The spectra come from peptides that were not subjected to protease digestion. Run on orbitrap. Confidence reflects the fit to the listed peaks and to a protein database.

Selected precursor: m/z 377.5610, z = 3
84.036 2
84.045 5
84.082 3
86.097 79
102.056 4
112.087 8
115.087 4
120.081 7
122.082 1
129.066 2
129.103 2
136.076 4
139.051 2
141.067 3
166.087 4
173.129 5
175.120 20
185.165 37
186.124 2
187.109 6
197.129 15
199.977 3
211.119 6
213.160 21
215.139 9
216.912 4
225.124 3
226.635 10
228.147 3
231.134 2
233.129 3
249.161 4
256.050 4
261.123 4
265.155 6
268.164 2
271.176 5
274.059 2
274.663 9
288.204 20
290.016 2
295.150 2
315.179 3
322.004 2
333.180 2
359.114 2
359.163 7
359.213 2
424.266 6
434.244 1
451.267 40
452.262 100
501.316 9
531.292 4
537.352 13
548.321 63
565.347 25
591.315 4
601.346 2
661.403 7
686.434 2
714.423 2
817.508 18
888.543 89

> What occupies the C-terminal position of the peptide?
Arginine (R).

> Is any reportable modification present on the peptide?
Nope.

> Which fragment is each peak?
m/z 175.120: y1
m/z 288.204: y2
m/z 451.267: y3
m/z 548.321: y4
m/z 274.663: y4++
m/z 661.403: y5
m/z 817.508: y6
m/z 888.543: y7
m/z 501.316: y8++
m/z 271.176: y2-NH3
m/z 434.244: y3-NH3
m/z 531.292: y4-NH3
m/z 225.124: b2-H2O
m/z 452.262: b4-H2O
m/z 226.635: b4-H2O++
m/z 565.347: b5-H2O
m/z 102.056: a1
m/z 215.139: a2
m/z 228.147: int(AR)
m/z 233.129: int(PY-CO)
m/z 261.123: int(PY)
m/z 84.045: imm. E-H2O
m/z 86.097: imm. L/I
m/z 112.087: imm. R-NH3
m/z 136.076: imm. Y

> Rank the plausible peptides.
ELARLPYLR, probability 99%